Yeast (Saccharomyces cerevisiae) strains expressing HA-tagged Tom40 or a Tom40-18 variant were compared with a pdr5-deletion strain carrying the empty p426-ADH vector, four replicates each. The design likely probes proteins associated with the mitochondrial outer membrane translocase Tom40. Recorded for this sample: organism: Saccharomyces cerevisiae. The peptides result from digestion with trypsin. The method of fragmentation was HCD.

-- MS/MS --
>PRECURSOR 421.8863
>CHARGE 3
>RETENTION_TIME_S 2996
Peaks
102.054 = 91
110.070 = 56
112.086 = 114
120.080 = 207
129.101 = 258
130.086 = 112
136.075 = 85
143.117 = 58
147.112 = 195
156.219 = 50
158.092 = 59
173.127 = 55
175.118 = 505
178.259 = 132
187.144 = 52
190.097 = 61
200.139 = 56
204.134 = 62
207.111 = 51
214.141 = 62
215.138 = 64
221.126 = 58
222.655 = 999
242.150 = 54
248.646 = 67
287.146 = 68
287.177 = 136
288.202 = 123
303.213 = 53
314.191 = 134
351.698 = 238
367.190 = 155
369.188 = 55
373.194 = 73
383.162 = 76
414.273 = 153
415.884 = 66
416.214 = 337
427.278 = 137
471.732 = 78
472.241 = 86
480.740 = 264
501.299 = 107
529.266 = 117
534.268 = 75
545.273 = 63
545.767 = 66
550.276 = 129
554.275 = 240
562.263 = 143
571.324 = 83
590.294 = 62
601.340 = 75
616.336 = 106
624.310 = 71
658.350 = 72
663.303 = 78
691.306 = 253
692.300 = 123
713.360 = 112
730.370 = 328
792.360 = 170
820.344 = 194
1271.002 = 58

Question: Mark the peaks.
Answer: 102.054 = a1+, 112.086 = imm. R-NH3, 120.080 = imm. F, 158.092 = y1-NH3+, 175.118 = y1+, 214.141 = y3-NH3++, 222.655 = y3++, 287.177 = y4++, 288.202 = y2+, 351.698 = y5++, 415.884 = p-H2O+++, 416.214 = y6++, 427.278 = y3-NH3+, 480.740 = y7-H2O++, 534.268 = a4+, 545.273 = b8++, 562.263 = b4+, 663.303 = a5+, 691.306 = b5+, 820.344 = b6+

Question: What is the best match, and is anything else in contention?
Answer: ERFEEERLR (strong, 95%)

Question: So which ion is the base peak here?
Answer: m/z 222.655 is identified as y3++, representing the last 3 residues (RLR), charge 2+.

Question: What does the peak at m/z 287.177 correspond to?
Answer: m/z 287.177 is labelled y4++, which refers to the last 4 residues (ERLR), charge 2+.

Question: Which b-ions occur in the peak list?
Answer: b4, b5, b6 and b8.